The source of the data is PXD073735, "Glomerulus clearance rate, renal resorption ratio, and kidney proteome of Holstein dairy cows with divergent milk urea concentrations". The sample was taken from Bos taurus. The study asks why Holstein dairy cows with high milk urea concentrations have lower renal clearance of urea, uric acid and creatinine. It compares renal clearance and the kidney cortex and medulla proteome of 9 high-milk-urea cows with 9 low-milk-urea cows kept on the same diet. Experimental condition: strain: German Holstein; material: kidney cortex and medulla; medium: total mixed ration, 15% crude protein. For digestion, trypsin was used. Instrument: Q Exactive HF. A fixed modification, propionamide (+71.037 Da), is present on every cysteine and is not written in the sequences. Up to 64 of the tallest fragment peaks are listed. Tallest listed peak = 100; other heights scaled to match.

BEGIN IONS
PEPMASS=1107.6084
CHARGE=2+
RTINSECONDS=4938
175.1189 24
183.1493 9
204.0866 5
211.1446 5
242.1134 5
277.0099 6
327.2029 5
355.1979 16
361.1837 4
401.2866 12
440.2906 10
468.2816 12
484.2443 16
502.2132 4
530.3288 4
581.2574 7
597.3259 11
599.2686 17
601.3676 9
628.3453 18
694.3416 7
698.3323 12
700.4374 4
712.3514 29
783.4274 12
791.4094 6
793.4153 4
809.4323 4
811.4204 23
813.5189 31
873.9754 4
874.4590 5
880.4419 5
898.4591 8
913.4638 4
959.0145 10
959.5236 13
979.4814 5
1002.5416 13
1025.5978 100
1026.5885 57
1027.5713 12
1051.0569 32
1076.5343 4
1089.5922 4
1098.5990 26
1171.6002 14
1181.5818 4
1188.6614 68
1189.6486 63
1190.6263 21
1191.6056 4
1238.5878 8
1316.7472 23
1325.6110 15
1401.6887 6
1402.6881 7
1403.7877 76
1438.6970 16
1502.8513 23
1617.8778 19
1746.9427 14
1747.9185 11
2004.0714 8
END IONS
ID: LPSGLEDVSKYPDLVAELLR
Confidence: 0.99
Modified residues: none
Calculated monoisotopic mass: 2213.1943 Da
Precursor mass error: +3.6 ppm
Intensity explained: 69%
Backbone bonds with an ion: 17 of 19
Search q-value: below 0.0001
Protein: Dipeptidase 1 (DPEP1, Q3SZM7)
Precursor neutral mass: 2213.202 Da
Residues whose order the peaks leave open: P12-D13
Fragment annotation: y9 at 1025.60, y12 at 1403.79, y10 at 1188.66, y19++ at 1051.06, y7 at 813.52, b7 at 712.35, p-H2O++ at 1098.60, y1 at 175.12, y11 at 1316.75, y13 at 1502.85, b8 at 811.42, y14 at 1617.88, int PSGLED at 599.27, b4 at 355.20, b11-H2O at 1171.60, y15 at 1746.94, y17++ isotope at 959.52, y18++ at 1002.54, y3 at 401.29, a8 at 783.43, b5 at 468.28, b6 at 597.33, y17++ at 959.01, y5 at 601.37, a2 at 183.15, y18 at 2004.07, b9 at 898.46, b7-H2O at 694.34, b13 isotope at 1402.69, b13 at 1401.69, b9-H2O at 880.44, b2 at 211.14, a4 at 327.20, int PSG at 242.11, y14++ at 809.43, y6 at 700.44, y4 at 530.33, y15++ at 873.98, b8-H2O at 793.42